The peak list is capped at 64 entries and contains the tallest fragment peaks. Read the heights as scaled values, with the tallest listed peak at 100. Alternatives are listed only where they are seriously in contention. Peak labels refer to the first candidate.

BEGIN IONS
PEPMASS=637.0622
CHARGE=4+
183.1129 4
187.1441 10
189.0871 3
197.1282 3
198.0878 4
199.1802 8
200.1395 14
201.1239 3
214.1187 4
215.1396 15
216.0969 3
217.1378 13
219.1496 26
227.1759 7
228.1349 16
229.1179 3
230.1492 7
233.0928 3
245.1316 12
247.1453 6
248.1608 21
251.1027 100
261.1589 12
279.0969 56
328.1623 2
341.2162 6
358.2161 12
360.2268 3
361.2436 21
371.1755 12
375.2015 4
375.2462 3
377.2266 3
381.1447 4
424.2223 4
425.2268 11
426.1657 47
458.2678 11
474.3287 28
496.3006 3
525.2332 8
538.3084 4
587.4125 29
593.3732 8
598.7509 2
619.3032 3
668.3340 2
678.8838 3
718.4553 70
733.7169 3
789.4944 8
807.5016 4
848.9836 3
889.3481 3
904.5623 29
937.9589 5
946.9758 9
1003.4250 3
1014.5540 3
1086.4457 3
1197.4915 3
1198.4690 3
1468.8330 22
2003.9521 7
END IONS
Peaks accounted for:
m/z 251.1027: a2
m/z 718.4553: y6
m/z 279.0969: b2
m/z 426.1657: b3
m/z 587.4125: y5
m/z 474.3287: y4
m/z 219.1496: internal FV-CO
m/z 361.2436: y3
m/z 248.1608: y2
m/z 228.1349: internal VQ
m/z 215.1396: internal LT
m/z 200.1395: internal VQ-CO
m/z 217.1378: internal MI-CO
m/z 245.1316: internal MI
m/z 358.2161: internal MIL
m/z 187.1441: internal LT-CO
m/z 946.9758: y17 2+
m/z 525.2332: b4
m/z 199.1802: internal IL-CO
m/z 789.4944: y7
m/z 230.1492: y2-H2O
m/z 2003.9521: y18-NH3
m/z 227.1759: internal IL
m/z 247.1453: internal FV
m/z 937.9589: y17-H2O 2+
m/z 375.2015: internal FVQ
m/z 198.0878: internal QS-H2O
m/z 216.0969: internal QS
m/z 229.1179: internal DL
m/z 201.1239: internal DL-CO
m/z 189.0871: internal ST
m/z 197.1282: internal LT-H2O
Peptide: DYFVQSTDYGHDLNTAMILLTK, probability 90%
Modified residues: none; Molecular formula: C114H173N27O37S; Calculated mass: 2544.2206 Da; Error: -0.4 ppm; Cleavages seen: 10 of 21; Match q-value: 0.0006; Organism: Nematostella vectensis; Precursor neutral mass: 2544.220 Da; Stretches of unproven order: D1-Y2, S6-T15, T21-K22

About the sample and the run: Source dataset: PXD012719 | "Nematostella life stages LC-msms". The origin of the sample is Nematostella vectensis. Digestion protease: trypsin. These spectra were measured on Q Exactive. Peaks come from MaxQuant's processed lists, in which most multiply charged fragments are given as 1+.